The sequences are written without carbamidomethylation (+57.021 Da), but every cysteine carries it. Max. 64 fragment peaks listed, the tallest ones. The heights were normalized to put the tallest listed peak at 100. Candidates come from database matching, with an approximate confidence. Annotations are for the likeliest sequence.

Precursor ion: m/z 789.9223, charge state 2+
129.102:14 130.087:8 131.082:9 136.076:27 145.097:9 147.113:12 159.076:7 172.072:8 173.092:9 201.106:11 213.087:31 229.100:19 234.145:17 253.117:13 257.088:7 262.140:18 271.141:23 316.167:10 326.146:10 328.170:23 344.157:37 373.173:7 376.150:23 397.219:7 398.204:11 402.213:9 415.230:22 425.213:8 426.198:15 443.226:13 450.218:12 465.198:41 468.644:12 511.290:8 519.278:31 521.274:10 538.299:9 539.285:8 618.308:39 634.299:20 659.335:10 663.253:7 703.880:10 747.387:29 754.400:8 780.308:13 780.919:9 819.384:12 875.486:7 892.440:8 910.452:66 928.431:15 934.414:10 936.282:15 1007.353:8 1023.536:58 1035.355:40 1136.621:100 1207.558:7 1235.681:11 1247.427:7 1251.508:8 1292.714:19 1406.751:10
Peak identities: 147.113: y1 +K, 262.140: y2 +D, 519.278: y4 +KE, 634.299: y5 +D, 747.387: y6 +L, 910.452: y7 +Y, 1023.536: y8 +L, 1136.621: y9 +L, 1235.681: y10 +V, 1292.714: y11 +G, 1406.751: y12 +N, 703.880: y12++, 754.400: y13++ +T, 173.092: b2 +AT, 344.157: b4 +NG, 443.226: b5 +V, 129.102: y1-H2O, 130.087: y1-NH3, 373.173: y3-H2O, 892.440: y7-H2O, 326.146: b4-H2O, 425.213: b5-H2O, 426.198: b5-NH3, 538.299: b6-H2O, 539.285: b6-NH3, 145.097: a2, 415.230: a5, 780.919: prec-H2O++, 172.072: internal NG, 271.141: internal NGV, 136.076: imm(Y)
Peptide call: ATNGVLLYLDKEDK
Confidence: 99%
Could also be: none in contention
PTMs: none; Calculated mass: 1577.8301 Da; Intensity explained: 57%; Bonds covered: 12 of 13; Taxon: Homo sapiens

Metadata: The biological source of the sample is Homo sapiens. Fragmented by HCD.